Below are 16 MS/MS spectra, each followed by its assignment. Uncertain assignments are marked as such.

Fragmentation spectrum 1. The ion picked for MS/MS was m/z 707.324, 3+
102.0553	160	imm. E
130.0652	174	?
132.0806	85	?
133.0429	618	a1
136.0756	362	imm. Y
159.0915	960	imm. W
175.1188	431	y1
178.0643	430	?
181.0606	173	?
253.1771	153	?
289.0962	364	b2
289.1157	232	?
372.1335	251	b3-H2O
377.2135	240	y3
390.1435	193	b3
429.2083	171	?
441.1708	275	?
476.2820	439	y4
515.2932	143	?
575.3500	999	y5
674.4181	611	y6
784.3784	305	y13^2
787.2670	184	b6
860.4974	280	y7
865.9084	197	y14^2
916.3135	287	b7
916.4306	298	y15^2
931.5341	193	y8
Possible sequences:
1. C(+57.02)QTYPDEIC(+57.02)AWVVVTTR + a sodium ion in place of a proton (+21.982 Da) (site open): 90%

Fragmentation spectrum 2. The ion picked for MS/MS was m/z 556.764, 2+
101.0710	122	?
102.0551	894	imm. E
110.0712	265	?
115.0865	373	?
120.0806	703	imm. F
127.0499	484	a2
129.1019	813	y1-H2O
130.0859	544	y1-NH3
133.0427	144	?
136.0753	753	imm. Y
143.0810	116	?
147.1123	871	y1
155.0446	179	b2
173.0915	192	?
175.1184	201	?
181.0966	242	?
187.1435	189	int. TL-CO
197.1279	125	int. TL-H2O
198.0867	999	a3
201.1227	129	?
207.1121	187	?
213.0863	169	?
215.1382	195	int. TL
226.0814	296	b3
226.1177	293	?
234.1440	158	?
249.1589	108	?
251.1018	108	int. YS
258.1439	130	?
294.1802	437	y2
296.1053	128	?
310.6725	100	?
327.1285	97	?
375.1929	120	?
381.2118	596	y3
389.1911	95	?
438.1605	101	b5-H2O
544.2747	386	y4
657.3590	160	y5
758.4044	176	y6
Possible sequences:
1. D(-18.01)GAETLYSFK: 85%
2. something unlisted: 15%

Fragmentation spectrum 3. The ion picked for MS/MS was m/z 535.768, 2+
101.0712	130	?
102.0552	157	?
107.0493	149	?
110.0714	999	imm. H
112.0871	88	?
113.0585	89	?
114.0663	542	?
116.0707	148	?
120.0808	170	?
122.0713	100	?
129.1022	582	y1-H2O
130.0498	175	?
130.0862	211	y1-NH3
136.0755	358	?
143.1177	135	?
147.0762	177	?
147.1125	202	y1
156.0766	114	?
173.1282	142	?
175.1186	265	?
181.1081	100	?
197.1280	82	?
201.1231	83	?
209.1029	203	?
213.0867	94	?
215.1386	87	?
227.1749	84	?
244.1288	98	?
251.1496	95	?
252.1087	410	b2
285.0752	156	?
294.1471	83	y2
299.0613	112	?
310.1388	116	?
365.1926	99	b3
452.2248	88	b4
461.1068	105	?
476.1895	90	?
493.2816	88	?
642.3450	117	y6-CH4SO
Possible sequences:
1. (+43.01)-AHLSPDLM(+15.99)K: 85%
2. something unlisted: 15%

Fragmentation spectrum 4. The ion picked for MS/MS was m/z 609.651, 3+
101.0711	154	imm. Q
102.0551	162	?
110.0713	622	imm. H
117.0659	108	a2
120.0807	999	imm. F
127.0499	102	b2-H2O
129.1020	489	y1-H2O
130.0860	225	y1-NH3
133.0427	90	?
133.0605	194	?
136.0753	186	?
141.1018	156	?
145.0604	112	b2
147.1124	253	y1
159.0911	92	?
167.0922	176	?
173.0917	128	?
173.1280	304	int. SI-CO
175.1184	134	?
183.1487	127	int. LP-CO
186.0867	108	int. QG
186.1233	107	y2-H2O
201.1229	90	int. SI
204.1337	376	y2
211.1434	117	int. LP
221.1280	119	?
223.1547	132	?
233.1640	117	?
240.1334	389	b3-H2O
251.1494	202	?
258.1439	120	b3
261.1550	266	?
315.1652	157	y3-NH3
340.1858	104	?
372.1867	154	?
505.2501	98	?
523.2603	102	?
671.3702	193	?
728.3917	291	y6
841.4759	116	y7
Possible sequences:
1. GSIFNSGSHVLPLE(+57.02)QGK: 35%
2. something unlisted: 65%

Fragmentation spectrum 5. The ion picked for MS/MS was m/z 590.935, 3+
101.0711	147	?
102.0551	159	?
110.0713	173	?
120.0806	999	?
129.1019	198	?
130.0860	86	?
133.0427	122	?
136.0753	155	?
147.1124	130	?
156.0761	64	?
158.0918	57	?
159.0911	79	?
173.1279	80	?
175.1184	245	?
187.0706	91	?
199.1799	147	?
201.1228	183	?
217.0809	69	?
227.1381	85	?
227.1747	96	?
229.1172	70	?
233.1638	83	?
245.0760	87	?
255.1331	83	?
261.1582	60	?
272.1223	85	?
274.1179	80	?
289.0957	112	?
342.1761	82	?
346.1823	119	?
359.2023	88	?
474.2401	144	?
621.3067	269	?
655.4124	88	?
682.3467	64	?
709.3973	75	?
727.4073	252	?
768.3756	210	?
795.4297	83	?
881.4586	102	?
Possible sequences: no peptide assigned

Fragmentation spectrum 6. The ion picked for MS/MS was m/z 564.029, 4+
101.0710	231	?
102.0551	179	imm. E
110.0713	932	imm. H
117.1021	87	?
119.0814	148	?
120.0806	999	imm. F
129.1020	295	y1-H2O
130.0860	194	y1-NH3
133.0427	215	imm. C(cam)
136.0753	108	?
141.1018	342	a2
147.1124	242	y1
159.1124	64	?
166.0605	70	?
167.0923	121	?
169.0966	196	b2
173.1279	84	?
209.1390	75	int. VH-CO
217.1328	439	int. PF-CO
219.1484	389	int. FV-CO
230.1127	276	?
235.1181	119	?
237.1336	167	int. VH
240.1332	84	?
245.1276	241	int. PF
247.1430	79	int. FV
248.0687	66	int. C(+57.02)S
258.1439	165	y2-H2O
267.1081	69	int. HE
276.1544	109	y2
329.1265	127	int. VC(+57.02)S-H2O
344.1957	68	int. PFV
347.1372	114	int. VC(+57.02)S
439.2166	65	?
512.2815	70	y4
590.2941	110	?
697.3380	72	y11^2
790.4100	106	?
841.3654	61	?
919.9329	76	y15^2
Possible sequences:
1. APFVC(+57.02)SVVHEGLHNH(+57.02)HVEK: 15%
2. APFVC(+57.02)SVVHEGLH(+57.02)NHHVEK: 10%
3. APFVC(+57.02)SVVH(+57.02)EGLHNHHVEK: 10%
4. something unlisted: 65%
Too few site-determining ions to place the modification firmly.

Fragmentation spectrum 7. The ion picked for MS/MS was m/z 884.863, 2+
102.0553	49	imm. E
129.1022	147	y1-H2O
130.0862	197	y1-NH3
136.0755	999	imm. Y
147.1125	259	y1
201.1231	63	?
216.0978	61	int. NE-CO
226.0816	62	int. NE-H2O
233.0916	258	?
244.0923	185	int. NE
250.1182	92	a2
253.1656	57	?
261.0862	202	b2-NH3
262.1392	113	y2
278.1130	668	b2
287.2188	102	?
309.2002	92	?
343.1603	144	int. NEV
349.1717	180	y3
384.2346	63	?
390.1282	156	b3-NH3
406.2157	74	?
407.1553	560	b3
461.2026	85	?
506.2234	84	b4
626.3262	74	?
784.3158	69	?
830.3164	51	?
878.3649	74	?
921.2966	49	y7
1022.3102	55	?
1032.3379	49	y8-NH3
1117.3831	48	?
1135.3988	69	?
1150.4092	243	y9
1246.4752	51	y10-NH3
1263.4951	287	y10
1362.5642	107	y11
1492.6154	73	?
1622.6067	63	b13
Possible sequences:
1. YNEVLTQC(+57.02)C(+57.02)TESDK, carrying a sodium ion in place of a proton (+21.982 Da) at an undetermined site: 90%

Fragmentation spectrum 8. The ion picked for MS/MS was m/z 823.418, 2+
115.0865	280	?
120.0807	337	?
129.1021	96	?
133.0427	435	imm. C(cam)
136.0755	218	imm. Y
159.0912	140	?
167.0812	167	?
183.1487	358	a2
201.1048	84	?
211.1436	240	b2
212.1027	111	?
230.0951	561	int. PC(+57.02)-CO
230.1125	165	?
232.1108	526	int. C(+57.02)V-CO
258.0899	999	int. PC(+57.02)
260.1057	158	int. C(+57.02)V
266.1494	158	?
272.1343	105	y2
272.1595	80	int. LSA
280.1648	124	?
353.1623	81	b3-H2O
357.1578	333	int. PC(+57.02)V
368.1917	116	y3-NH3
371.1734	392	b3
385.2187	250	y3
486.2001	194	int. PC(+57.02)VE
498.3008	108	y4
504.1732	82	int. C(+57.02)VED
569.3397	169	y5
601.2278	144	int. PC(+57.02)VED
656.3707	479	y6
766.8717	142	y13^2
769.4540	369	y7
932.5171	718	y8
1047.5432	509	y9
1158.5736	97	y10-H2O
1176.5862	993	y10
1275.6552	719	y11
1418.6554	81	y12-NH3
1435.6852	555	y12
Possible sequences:
1. LPC(+57.02)VEDYLSAILN(-17.03)R: 70%
2. something unlisted: 30%

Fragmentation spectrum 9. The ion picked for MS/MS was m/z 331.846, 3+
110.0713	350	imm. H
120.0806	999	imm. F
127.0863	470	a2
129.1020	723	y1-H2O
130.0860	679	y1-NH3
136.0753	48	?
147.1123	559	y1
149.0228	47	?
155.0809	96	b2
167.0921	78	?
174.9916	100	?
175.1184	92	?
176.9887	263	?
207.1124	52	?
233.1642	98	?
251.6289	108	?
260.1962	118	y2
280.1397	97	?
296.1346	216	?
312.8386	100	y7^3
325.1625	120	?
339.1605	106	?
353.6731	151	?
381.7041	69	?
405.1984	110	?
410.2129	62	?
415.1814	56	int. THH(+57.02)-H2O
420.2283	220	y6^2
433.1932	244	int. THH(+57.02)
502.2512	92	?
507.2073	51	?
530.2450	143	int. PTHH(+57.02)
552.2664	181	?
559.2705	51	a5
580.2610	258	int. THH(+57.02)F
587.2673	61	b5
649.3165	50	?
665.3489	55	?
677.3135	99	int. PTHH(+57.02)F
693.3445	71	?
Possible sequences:
1. GPTHH(+57.02)FIK: 30%
2. GPTH(+57.02)HFIK: 30%
3. something unlisted: 40%
Too few site-determining ions to place the modification firmly.

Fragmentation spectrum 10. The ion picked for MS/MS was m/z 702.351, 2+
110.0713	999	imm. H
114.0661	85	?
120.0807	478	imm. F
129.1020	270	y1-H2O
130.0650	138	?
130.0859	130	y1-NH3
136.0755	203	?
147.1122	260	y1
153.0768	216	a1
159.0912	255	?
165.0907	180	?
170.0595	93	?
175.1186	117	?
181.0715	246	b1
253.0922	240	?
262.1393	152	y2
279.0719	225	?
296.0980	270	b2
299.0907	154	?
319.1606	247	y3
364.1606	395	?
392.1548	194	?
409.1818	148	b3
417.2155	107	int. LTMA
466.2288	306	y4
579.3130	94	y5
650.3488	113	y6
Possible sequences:
1. (+43.01)-HDLLTMAIFGDK: 85%
2. something unlisted: 15%

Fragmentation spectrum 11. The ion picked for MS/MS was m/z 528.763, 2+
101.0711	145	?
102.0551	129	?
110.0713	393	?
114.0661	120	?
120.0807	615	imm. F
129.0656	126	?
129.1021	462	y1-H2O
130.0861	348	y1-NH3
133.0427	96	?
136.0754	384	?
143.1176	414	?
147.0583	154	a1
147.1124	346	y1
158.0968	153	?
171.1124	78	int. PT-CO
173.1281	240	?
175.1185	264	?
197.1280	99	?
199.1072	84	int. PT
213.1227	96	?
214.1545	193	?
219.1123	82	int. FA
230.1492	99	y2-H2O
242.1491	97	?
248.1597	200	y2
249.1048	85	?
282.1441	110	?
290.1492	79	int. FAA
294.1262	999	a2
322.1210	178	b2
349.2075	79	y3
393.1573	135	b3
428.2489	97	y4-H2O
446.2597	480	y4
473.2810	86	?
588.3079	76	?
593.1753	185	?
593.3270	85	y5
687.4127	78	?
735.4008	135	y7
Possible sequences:
1. (+43.01)-MFAAFPTTK: 85%
2. something unlisted: 15%

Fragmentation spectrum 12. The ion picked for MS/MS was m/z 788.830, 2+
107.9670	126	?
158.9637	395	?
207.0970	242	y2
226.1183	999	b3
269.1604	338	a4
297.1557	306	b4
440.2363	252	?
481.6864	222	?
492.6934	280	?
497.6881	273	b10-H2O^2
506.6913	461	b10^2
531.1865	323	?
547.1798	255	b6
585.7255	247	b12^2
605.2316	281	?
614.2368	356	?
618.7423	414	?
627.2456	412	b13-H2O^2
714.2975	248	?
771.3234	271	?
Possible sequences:
1. AGPAPDHQAEASTVTS with a calcium ion in place of two protons (+37.947 Da); the site is not settled: 40%
2. something unlisted: 60%

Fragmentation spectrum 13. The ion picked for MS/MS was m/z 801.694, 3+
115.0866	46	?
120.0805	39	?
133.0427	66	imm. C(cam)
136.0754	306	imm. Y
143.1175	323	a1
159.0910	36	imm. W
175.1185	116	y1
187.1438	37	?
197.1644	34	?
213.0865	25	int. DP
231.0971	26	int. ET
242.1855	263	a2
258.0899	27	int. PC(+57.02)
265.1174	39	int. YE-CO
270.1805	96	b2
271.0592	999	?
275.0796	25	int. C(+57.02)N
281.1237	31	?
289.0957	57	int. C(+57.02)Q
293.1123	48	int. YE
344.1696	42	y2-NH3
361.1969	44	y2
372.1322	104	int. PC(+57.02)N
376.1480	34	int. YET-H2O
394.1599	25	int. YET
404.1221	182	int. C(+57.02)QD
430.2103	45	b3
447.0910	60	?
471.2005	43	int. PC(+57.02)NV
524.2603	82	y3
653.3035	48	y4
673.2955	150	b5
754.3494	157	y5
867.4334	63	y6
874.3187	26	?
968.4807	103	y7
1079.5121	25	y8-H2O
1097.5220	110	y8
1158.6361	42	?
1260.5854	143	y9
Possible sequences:
1. (+57.02)-LVC(+57.02)QDPC(+57.02)NVYETLTEYWR: 75%
2. something unlisted: 25%

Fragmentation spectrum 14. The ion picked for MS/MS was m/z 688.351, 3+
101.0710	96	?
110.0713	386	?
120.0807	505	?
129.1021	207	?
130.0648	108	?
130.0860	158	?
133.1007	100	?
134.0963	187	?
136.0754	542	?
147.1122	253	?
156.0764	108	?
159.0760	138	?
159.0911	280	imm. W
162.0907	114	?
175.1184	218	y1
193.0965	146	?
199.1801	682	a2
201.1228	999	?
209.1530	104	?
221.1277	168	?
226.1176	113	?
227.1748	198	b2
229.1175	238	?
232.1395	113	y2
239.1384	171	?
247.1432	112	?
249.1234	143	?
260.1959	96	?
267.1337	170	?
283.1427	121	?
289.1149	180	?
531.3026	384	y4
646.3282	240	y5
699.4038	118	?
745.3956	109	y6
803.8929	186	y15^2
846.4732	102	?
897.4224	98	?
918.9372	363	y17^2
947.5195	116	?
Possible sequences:
1. LITEGVDTPEGLAVDWIGR with a sodium ion in place of a proton (+21.982 Da); the site is not settled: 40%
2. something unlisted: 60%

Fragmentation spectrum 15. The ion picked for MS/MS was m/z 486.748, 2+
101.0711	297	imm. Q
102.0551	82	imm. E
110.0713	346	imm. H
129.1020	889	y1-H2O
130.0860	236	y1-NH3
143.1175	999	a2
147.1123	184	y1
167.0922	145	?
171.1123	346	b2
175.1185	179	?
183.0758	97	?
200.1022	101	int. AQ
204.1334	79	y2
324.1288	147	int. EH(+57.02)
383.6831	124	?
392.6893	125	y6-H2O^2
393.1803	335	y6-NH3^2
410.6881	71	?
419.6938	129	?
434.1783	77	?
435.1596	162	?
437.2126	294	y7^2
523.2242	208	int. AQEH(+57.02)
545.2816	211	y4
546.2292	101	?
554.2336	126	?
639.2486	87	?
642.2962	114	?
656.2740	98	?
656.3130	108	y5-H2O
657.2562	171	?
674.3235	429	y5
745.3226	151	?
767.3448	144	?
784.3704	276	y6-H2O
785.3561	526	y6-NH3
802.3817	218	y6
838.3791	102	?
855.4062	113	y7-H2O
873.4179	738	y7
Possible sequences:
1. VAQEH(+57.02)FGK: 75%
2. something unlisted: 25%

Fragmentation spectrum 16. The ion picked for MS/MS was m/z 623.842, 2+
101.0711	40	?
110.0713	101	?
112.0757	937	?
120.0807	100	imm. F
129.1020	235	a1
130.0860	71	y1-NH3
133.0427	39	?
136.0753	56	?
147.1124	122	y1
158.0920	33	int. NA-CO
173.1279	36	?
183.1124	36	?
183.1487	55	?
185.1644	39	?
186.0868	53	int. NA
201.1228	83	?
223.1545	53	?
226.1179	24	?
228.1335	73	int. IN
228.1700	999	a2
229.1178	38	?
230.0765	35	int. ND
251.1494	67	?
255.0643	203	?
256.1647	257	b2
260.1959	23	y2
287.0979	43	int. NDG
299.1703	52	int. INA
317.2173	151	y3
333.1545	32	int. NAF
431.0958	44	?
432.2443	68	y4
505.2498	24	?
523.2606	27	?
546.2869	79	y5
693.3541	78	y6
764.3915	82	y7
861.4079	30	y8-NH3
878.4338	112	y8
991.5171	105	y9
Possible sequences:
1. (+27.99)-KVINAFNDGLK: 45%
2. K(+27.99)VINAFNDGLK: 35%
3. something unlisted: 20%
Too few site-determining ions to place the modification firmly.

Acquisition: Taxonomy: Rattus norvegicus. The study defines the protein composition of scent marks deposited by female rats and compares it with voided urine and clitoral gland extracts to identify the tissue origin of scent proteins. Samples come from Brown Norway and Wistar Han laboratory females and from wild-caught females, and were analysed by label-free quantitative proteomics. Scent marks, urine or clitoral gland extracts diluted in 25 mM ammonium bicarbonate, in-solution trypsin digestion; nanoLC C18 (50 cm) 3-40% acetonitrile gradient, Q Exactive or Q Exactive HF, DDA top-10 HCD, label-free quantification. The enzyme used for digestion was trypsin.